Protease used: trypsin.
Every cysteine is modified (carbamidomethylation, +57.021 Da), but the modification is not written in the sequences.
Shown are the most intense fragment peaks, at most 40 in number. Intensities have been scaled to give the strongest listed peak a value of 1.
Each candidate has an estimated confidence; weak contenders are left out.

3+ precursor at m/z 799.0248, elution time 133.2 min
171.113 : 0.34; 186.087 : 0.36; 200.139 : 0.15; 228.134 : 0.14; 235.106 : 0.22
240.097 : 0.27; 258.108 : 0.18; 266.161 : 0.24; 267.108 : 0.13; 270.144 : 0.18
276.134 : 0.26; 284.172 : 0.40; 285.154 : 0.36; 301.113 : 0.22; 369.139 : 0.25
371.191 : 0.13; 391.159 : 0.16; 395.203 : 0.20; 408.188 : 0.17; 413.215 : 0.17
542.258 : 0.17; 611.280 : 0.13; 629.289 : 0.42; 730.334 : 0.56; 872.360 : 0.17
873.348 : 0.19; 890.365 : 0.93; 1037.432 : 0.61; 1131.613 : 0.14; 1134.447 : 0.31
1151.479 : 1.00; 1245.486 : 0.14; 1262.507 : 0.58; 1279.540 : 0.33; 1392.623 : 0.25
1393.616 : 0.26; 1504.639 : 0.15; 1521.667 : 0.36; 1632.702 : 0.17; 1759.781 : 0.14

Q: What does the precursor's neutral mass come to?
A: Using (m/z − 1.00728) × 3, the mass is 2394.053 Da.

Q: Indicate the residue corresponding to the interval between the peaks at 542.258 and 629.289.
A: They sit 87.031 apart, and that matches serine (S) (residue mass 87.032).

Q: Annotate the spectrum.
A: b2 171.113 | internal NA 186.087 | internal LN-CO 200.139 | internal LN 228.134 | internal QE-H2O 240.097 | internal QE 258.108 | y2-H2O 266.161 | internal EH 267.108 | internal FQ 276.134 | y2 284.172 | b3 285.154 | internal NAD 301.113 | internal QEL 371.191 | internal DFQ 391.159 | y3-H2O 395.203 | y3 413.215 | y4 542.258 | y5-H2O 611.280 | y5 629.289 | y6 730.334 | y7-H2O 872.360 | y7-NH3 873.348 | y7 890.365 | y8 1037.432 | y9-NH3 1134.447 | y9 1151.479 | y10-NH3 1262.507 | y10 1279.540 | y11 1392.623 | y11 iso1 1393.616 | y12-NH3 1504.639 | y12 1521.667 | y13-NH3 1632.702 | y14-H2O 1759.781

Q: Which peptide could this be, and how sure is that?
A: GLNADFQQELQNFCTSEEHK
ID confidence: 99%

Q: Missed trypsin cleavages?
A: Count: 0.

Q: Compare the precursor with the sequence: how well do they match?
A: m/z (calc) = 799.0255; error = -0.9 ppm.